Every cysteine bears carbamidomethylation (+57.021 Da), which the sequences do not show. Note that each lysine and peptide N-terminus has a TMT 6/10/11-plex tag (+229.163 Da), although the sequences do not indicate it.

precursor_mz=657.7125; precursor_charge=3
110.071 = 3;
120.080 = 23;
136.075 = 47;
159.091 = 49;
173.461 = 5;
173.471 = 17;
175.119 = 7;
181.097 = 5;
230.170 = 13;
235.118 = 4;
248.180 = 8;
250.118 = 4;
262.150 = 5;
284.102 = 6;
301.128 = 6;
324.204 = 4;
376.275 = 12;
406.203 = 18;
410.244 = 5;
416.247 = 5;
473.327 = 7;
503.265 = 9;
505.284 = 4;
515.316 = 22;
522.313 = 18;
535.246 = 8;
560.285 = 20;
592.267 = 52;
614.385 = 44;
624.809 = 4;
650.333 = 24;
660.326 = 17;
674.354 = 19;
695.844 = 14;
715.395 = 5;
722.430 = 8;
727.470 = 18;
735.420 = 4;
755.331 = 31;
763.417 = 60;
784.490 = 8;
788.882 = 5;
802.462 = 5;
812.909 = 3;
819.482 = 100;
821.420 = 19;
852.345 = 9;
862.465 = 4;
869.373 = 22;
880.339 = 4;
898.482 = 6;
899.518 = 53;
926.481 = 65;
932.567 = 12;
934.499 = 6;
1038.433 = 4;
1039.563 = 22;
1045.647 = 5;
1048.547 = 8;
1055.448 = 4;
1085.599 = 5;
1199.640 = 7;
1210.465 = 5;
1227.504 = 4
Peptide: ASDFLYIIPTVPHLR (99%)
Elemental formula: C91[13C]4H148N21[15N]O23
Monoisotopic mass: 1970.1192 Da
Precursor mass error: -1.8 ppm
Intensity explained: 44%
Bonds covered: 9 of 14
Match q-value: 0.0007
Order not shown by the fragments: A1-D3, T10-V11, P12-L14
Fragment ions:
110.071 = 3 <immonium H>;
120.080 = 23 <immonium F>;
136.075 = 47 <immonium Y>;
159.091 = 49 <none>;
173.461 = 5 <none>;
173.471 = 17 <none>;
175.119 = 7 <y1>;
181.097 = 5 <none>;
230.170 = 13 <whole tag>;
235.118 = 4 <int. PH>;
248.180 = 8 <none>;
250.118 = 4 <none>;
262.150 = 5 <none>;
284.102 = 6 <none>;
301.128 = 6 <none>;
324.204 = 4 <none>;
376.275 = 12 <none>;
406.203 = 18 <none>;
410.244 = 5 <y7^2+>;
416.247 = 5 <none>;
473.327 = 7 <none>;
503.265 = 9 <b3>;
505.284 = 4 <y4-NH3>;
515.316 = 22 <none>;
522.313 = 18 <y4>;
535.246 = 8 <none>;
560.285 = 20 <none>;
592.267 = 52 <none>;
614.385 = 44 <none>;
624.809 = 4 <none>;
650.333 = 24 <b4>;
660.326 = 17 <none>;
674.354 = 19 <none>;
695.844 = 14 <none>;
715.395 = 5 <none>;
722.430 = 8 <y6>;
727.470 = 18 <none>;
735.420 = 4 <a5>;
755.331 = 31 <none>;
763.417 = 60 <b5>;
784.490 = 8 <none>;
788.882 = 5 <none>;
802.462 = 5 <y7-NH3>;
812.909 = 3 <none>;
819.482 = 100 <y7>;
821.420 = 19 <none>;
852.345 = 9 <none>;
862.465 = 4 <none>;
869.373 = 22 <none>;
880.339 = 4 <none>;
898.482 = 6 <a6>;
899.518 = 53 <none>;
926.481 = 65 <b6>;
932.567 = 12 <y8>;
934.499 = 6 <none>;
1038.433 = 4 <none>;
1039.563 = 22 <b7>;
1045.647 = 5 <y9>;
1048.547 = 8 <none>;
1055.448 = 4 <none>;
1085.599 = 5 <none>;
1199.640 = 7 <none>;
1210.465 = 5 <none>;
1227.504 = 4 <none>

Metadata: Taxonomy: Thermochaetoides thermophila. The protein sample was treated with trypsin for digestion. Acquisition: HCD on Q Exactive Plus.